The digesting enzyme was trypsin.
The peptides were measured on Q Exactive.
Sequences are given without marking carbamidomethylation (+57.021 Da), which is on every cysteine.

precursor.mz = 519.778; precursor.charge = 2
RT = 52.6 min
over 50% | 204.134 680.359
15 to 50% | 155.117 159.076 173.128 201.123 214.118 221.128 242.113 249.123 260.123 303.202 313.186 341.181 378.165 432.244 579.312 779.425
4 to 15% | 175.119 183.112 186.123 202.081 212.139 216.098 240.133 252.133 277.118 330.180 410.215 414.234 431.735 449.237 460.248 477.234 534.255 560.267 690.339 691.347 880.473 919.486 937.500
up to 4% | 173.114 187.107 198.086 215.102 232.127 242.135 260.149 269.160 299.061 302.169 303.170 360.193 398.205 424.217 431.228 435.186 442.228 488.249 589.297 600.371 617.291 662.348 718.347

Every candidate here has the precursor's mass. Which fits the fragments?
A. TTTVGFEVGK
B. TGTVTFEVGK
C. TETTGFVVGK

B; TGTVTFEVGK.

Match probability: 99%
Explained peaks: 159.076 [b2], 173.128 [int(TV-CO)], 183.112 [int(TV-H2O)], 186.123 [y2-H2O], 187.107 [y2-NH3], 201.123 [int(TV)], 204.134 [y2], 221.128 [int(TF-CO)], 232.127 [a3], 242.113 [b3-H2O], 249.123 [int(TF)], 260.123 [b3], 277.118 [int(FE)], 302.169 [int(TVT)], 303.202 [y3], 341.181 [b4-H2O], 378.165 [int(TFE)], 414.234 [y4-H2O], 431.735 [y8-H2O²⁺], 432.244 [y4], 442.228 [b5-H2O], 449.237 [int(TVTF)], 477.234 [int(VTFE)], 579.312 [y5], 589.297 [b6-H2O], 662.348 [y6-H2O], 680.359 [y6], 779.425 [y7], 880.473 [y8], 919.486 [y9-H2O], 937.500 [y9]